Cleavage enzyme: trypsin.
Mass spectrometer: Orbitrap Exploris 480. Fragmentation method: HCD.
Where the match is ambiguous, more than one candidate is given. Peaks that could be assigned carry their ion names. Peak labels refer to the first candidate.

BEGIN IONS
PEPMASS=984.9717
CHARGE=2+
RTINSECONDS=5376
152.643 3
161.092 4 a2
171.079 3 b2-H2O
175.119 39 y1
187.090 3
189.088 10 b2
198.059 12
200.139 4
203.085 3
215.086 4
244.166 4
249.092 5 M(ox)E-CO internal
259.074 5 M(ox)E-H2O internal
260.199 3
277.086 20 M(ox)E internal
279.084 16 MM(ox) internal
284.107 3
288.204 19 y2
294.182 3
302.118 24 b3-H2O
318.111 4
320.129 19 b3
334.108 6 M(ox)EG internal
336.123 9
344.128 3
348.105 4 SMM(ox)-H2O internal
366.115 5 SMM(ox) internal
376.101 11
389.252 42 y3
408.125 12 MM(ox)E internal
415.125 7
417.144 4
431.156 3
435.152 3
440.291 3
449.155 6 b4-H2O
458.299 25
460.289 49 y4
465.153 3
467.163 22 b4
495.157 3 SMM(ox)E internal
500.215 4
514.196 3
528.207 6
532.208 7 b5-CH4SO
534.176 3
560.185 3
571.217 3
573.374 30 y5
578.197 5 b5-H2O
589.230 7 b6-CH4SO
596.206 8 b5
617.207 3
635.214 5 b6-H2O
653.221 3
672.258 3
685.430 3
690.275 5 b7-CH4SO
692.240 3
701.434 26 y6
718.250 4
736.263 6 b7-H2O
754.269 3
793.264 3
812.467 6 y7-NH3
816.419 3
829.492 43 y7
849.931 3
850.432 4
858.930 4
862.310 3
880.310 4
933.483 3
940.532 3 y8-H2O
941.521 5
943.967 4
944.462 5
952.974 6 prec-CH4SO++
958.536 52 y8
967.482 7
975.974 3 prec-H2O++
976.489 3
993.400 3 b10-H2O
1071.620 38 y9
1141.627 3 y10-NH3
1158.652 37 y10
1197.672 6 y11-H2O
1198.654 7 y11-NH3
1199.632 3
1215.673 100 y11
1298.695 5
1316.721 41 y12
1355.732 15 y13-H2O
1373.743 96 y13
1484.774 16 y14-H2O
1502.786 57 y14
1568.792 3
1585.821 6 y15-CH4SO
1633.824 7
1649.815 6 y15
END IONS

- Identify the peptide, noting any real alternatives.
  TSMM(ox)EGTGSLEQQLATLR
Reliability: fairly high, 95%
Alternatives: -

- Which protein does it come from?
  Spectrin alpha chain (A0A8R2C711), residues 2202 to 2219 (not unique: other genes encoding it, 4).

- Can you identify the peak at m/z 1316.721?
  The peak at m/z 1316.721 is assigned to y12, which represents the last 12 residues (TGSLEQQLATLR), charge 1+.

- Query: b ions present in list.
  b2, b3, b4 and b5.

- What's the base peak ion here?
  You are looking at y11 at m/z 1215.673, which corresponds to the last 11 residues (GSLEQQLATLR), charge 1+.